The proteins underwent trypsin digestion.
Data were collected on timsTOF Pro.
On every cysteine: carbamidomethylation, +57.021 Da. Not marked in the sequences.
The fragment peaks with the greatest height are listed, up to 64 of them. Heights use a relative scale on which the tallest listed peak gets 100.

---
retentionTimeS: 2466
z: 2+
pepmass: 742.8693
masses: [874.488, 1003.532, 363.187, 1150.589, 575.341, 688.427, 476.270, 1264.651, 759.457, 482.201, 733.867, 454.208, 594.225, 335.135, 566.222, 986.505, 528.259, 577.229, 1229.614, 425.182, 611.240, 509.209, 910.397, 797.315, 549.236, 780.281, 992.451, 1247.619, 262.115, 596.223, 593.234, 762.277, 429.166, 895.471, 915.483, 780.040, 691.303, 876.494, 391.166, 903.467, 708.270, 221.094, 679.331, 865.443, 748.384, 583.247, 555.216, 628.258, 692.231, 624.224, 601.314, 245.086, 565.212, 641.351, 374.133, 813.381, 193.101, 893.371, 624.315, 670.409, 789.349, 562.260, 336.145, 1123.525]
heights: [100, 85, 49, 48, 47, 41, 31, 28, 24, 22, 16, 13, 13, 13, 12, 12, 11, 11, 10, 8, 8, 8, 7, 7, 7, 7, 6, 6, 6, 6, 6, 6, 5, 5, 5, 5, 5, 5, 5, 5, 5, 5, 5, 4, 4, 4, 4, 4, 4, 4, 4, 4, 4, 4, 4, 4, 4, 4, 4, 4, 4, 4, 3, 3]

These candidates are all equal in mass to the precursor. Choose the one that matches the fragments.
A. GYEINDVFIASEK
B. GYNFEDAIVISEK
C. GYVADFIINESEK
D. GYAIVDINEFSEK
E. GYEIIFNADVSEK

It's B: GYNFEDAIVISEK. Ion types: b and y; matched: 3 for A, 15 for B, 3 for C, 3 for D and 3 for E.

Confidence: 99%
Peak assignments: 363.187 -> y3, 476.270 -> y4, 575.341 -> y5, 688.427 -> y6, 759.457 -> y7, 874.488 -> y8, 1003.532 -> y9, 1150.589 -> y10, 1264.651 -> y11, 221.094 -> b2, 335.135 -> b3, 482.201 -> b4, 611.240 -> b5, 797.315 -> b7, 910.397 -> b8, 670.409 -> y6-H2O, 986.505 -> y9-NH3, 1247.619 -> y11-NH3, 624.315 -> y11-NH3^2+, 593.234 -> b5-H2O, 594.225 -> b5-NH3, 708.270 -> b6-H2O, 780.281 -> b7-NH3, 893.371 -> b8-NH3, 992.451 -> b9-NH3, 193.101 -> a2, 454.208 -> a4, 583.247 -> a5, 733.867 -> parent-H2O^2+, 425.182 -> YNF internal